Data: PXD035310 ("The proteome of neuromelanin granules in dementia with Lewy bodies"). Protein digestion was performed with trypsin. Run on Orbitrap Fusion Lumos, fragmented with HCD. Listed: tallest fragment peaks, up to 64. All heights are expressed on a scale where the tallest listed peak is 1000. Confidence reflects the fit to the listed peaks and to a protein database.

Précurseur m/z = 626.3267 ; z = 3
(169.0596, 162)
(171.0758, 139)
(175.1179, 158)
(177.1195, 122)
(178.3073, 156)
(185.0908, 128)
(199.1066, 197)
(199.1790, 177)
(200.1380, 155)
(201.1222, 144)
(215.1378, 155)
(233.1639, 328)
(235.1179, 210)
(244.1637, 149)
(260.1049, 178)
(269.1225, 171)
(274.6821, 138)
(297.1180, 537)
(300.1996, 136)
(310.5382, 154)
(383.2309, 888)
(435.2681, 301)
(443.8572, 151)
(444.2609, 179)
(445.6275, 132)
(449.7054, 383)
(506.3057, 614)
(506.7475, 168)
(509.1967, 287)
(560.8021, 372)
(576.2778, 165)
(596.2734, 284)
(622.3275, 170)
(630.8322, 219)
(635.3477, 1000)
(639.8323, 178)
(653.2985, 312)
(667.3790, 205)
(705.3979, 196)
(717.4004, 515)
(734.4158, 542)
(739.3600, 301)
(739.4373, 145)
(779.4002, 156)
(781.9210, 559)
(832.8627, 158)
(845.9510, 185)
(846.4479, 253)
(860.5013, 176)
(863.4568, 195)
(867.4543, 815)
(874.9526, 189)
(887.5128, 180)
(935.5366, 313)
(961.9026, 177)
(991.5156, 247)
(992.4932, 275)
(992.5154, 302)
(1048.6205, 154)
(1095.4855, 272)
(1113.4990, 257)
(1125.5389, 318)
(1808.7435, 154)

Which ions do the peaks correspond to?
* 169.0596 = b2-H2O
* 175.1179 = y1
* 215.1378 = int(TL)
* 297.1180 = b3-H2O
* 435.2681 = y3
* 506.3057 = y4
* 560.8021 = y9++
* 635.3477 = y5
* 717.4004 = y12++
* 734.4158 = y6
* 739.3600 = b7-H2O
* 781.9210 = y13++
* 845.9510 = y14++
* 846.4479 = y14++ isotope
* 863.4568 = y7
* 867.4543 = b8-H2O
* 992.4932 = y8
* 1125.5389 = b10-H2O

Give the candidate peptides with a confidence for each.
1. EGQETLVKEEVEAFLR (almost certain)

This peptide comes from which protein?
Carnosine synthase 1 (CARNS1, A5YM72), residues 137 to 152.